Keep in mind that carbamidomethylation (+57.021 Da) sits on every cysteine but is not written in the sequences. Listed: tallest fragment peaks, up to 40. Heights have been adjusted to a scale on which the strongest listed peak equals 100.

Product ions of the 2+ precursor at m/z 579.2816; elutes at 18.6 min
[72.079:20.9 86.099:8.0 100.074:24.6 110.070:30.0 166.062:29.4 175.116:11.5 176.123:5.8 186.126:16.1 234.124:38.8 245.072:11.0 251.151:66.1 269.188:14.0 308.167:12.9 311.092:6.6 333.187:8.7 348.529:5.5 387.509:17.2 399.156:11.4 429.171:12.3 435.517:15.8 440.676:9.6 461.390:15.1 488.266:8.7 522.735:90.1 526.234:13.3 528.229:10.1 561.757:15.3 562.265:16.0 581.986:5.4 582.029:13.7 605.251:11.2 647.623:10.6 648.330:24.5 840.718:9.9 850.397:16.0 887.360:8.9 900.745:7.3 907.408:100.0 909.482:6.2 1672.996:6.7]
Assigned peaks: 175.12 -> y1 +R, 333.19 -> y3 +SA, 648.33 -> y6 +SVE, 850.40 -> y8 +SD, 907.41 -> y9 +G, 522.74 -> y10^2 +H, 251.15 -> b2 +IH, 308.17 -> b3 +G, 72.08 -> Imm-V, 86.10 -> Imm-L/I, 110.07 -> Imm-H
ID: IHGSDSVESAR
Assignment confidence: secure
Other contenders: none in contention
PTMs: none | Theoretical neutral mass: 1156.5473 Da | Matched intensity: 51% | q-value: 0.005 | Precursor neutral mass: 1156.549 Da

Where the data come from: organism=Morus alba. Lyophilized cells washed, phenol protein extraction, methanol/ammonium acetate precipitation, trypsin digestion, C18 cleanup; Agilent 1290 UHPLC with AdvanceBio Peptide mapping column, 3-40% ACN gradient, 6550 iFunnel Q-TOF, Auto MS/MS top 20, label-free. Sample conditions: material: suspension culture cells; extract: total protein, phenol extraction, tryptic digest. Digestion of the proteins employed trypsin. The instrument was 6550 iFunnel Q-TOF LC/MS, and the fragmentation method was CID.